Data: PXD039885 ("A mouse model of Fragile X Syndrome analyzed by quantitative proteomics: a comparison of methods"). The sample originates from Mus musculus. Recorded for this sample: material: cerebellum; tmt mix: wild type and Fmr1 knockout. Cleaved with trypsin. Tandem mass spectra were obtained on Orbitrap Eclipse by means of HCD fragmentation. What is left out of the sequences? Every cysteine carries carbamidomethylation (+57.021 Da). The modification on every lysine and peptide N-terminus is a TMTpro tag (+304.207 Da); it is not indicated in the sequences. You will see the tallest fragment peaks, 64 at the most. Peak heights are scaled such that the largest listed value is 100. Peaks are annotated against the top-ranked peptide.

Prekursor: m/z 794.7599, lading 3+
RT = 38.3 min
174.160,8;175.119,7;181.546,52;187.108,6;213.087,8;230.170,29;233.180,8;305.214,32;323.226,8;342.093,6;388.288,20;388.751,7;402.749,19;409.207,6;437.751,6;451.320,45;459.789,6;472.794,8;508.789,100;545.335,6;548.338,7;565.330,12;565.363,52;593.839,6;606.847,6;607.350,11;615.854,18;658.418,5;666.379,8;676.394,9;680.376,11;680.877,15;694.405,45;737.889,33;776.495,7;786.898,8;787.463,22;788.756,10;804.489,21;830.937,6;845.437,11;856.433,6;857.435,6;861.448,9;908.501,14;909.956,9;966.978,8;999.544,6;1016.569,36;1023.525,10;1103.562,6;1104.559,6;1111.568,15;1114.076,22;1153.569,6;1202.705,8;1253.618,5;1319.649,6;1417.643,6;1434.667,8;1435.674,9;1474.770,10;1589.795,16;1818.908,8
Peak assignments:
- 451.320: y1 +K
- 565.363: y2 +N
- 694.405: y3 +E
- 908.501: y5 +DV
- 1023.525: y6 +D
- 1253.618: y8 +TE
- 804.489: b4
- 402.749: b4(2+)
- 1016.569: b6 +PD
- 508.789: b6(2+)
- 565.330: b7(2+) +L
- 615.854: b8(2+) +T
- 680.376: b9(2+) +E
- 1474.770: b10 +D
- 737.889: b10(2+)
- 1589.795: b11 +D
- 548.338: y2-17
- 676.394: y3-18
- 545.335: b2-17
- 658.418: b3-17
- 787.463: b4-17
- 999.544: b6-17
- 606.847: b8-18(2+)
- 776.495: a4
- 788.756: p-18(3+)
- 213.087: int. PD
- 305.214: cleaved tag
- 680.877: b9(2+)+i
Peptide: RTLEPDLTEDDVENK (prob. 99%)
Mods: only the fixed ones; Calculated mass: 2381.2571 Da; Precursor mass error: +0.3 ppm; Bonds covered: 10 of 14; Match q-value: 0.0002; Protein match: Transcriptional repressor p66 alpha (Gatad2a, Q8CHY6)